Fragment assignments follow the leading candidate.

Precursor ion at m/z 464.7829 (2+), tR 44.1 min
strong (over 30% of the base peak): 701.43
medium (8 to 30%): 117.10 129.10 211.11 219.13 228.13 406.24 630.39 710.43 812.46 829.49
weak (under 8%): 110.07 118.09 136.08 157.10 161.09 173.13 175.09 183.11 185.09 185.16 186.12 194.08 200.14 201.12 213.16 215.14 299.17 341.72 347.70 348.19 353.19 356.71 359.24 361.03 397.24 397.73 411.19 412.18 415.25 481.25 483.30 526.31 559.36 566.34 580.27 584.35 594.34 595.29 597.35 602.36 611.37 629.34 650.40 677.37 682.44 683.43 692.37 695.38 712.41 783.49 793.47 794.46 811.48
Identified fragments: 118.09 y1, 200.14 a2, 201.12 y2-H2O, 211.11 b2-NH3, 215.14 internal-LT, 219.13 y2, 228.13 b2, 299.17 b3, 397.24 b8-H2O^2+, 397.73 b8-NH3^2+, 406.24 b8^2+, 415.25 y8^2+, 526.31 b5, 559.36 y5, 597.35 b6, 630.39 y6, 682.44 a7, 683.43 y7-H2O, 701.43 y7, 710.43 b7, 783.49 a8, 793.47 b8-H2O, 811.48 b8, 812.46 y8-NH3, 829.49 y8
Peptide: VQAARALTV - very high
Modified residues: none
Chemical formula: C40H73N13O12
Theoretical neutral mass: 927.5502 Da
Share of listed intensity explained: 73%
Cleavages seen: 8 of 8
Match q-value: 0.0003
From protein: Claudin-5 (CLDN5, O00501)
Location: 77-85
Organism: Homo sapiens
Order not fixed by the main ion series: none

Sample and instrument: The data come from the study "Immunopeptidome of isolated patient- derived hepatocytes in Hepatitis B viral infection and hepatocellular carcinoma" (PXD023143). The specimen is from Homo sapiens. Conditions of this sample: extract: HLA-I bound peptides (immunoprecipitation). The peptides went into the measurement without being digested by a protease. Note that the data were acquired on Orbitrap Fusion Lumos with HCD fragmentation.